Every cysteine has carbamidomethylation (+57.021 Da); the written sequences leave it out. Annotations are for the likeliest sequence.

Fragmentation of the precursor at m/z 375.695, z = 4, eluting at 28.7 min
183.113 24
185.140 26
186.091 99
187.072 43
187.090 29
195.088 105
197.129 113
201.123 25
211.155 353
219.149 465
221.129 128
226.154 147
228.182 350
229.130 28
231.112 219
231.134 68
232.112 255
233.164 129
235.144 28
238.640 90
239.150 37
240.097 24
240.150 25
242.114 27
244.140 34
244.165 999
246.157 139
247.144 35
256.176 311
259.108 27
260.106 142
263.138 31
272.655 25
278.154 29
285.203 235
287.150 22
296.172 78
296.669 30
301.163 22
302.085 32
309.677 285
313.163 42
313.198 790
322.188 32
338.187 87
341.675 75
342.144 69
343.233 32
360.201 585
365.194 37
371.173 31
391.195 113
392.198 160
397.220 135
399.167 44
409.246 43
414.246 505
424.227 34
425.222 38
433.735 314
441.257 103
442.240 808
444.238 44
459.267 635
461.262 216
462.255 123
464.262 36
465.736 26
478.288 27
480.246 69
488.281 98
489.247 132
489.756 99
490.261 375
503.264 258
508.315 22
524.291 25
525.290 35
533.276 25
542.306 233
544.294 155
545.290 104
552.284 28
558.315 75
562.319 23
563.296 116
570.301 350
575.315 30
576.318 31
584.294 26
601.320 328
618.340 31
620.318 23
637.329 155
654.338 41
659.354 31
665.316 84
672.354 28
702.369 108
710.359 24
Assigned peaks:
* 478.288 = y3
* 313.163 = y4²⁺
* 341.675 = y5²⁺
* 392.198 = y6²⁺
* 465.736 = y7²⁺
* 256.176 = b2
* 313.198 = b3
* 442.240 = b4
* 570.301 = b5
* 461.262 = y3-NH3
* 231.134 = y3-NH3²⁺
* 665.316 = y5-NH3
* 309.677 = y5-CH4SO²⁺
* 360.201 = y6-CH4SO²⁺
* 433.735 = y7-CH4SO²⁺
* 239.150 = b2-NH3
* 296.172 = b3-NH3
* 424.227 = b4-H2O
* 425.222 = b4-NH3
* 552.284 = b5-H2O
* 228.182 = a2
* 285.203 = a3
* 414.246 = a4
* 542.306 = a5
Assignment: RVGEQFTGM(ox)FRR (very strong, 99%)
Elemental formula: C64H102N22O18S
Calculated mass: 1498.7463 Da
Bonds covered: 8 of 11
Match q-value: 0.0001
Neutral mass: 1498.751 Da
Order not shown by the fragments: R1-V2, F10-R12

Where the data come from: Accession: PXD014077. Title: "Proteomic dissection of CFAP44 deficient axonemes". The origin of the sample is Leishmania mexicana MHOM/GT/2001/U1103. Sample details: strain: MHOM/GT/2001/U1103 Cas9 T7; material: flagellar skeletons (axonemes) of promastigotes; genotype: parental (Cas9 T7); extract: detergent- and salt-insoluble flagellar skeleton fraction. Proteins were subjected to digestion with trypsin. MS/MS on Q Exactive, fragmentation by HCD.